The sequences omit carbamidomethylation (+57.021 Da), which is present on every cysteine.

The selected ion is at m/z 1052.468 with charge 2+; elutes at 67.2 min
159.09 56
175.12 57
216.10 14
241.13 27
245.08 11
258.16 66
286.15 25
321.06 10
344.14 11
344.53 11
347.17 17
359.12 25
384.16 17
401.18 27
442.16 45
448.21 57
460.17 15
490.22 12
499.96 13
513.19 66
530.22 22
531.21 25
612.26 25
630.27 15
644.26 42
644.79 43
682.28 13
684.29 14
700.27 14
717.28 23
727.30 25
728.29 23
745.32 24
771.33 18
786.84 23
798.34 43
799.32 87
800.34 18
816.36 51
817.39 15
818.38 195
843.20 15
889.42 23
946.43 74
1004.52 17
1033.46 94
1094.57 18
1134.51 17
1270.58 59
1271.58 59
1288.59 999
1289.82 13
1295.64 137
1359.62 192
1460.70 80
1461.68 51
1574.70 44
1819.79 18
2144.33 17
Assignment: WVDENTAPGTSGAPSWTGDR
Assignment confidence: very strong
Molecular formula: C90H130N26O33 | Calculated monoisotopic mass: 2102.9294 Da | Backbone bonds with an ion: 14 of 19 | From protein: DNA topoisomerase 3-alpha (TOP3A, Q13472) | Observed mass: 2102.921 Da | Residues the ladder does not order: W1-V2, P8-G9, P14-W16, G18-D19
Matched peaks:
ion	m/z
y1	175.12
y3	347.17
y4	448.21
y7	818.38
y8	889.42
y9	946.43
y10	1033.46
y11	1134.51
y13	1288.59
y13^2+	644.79
y14	1359.62
y15	1460.70
y16	1574.70
b2	286.15
b3	401.18
b4	530.22
b5	644.26
b6	745.32
b7	816.36
y13-H2O	1270.58
y13-NH3	1271.58
b6-H2O	727.30
b6-NH3	728.29
b7-H2O	798.34
b7-NH3	799.32
a2	258.16
int. NT	216.10
int. DE	245.08
int. VDE	344.14
int. DEN	359.12
int. DENT	460.17
immonium W	159.09

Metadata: Sampled organism(s): Homo sapiens. Precursors were fragmented using HCD.